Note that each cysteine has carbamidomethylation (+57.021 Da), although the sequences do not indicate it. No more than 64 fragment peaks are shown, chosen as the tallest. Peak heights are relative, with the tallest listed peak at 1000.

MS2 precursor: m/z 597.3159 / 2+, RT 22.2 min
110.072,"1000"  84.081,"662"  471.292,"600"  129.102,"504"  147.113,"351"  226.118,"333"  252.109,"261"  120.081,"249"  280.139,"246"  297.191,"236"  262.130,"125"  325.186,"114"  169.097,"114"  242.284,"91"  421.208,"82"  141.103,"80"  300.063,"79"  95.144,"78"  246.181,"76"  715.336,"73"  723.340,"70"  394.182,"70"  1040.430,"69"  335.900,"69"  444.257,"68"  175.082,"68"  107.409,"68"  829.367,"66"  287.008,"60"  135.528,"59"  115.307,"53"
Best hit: AAHNVTEPGAVK
Confidence in the match: 90%
Next best: none found
Modified residues: none; Molecular formula: C51H84N16O17; Monoisotopic mass: 1192.6200 Da; Explained intensity: 73%; Bonds covered: 5 of 11; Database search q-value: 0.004; Protein match: T-complex protein 1 subunit theta (CCT8, P47079); Residues: 480-491; Protein's organism: Saccharomyces cerevisiae; Observed mass: 1192.617 Da; Peptide ends: one end was not made by the enzyme
Peaks accounted for: imm. K-NH3 (84.081), imm. H (110.072), y1-H2O (129.102), y1 (147.113), int(PGA) (226.118), y2 (246.181), int(HN) (252.109), b3-H2O (262.130), b3 (280.139), int(PGAV) (325.186), b4 (394.182), y5 (471.292), b7 (723.340)

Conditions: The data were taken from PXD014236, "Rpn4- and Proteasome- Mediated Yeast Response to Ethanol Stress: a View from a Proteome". Sample: Saccharomyces cerevisiae. Conditions of this sample: medium: YPD. Proteolysis was carried out with trypsin. The mass spectrometer was Q Exactive HF.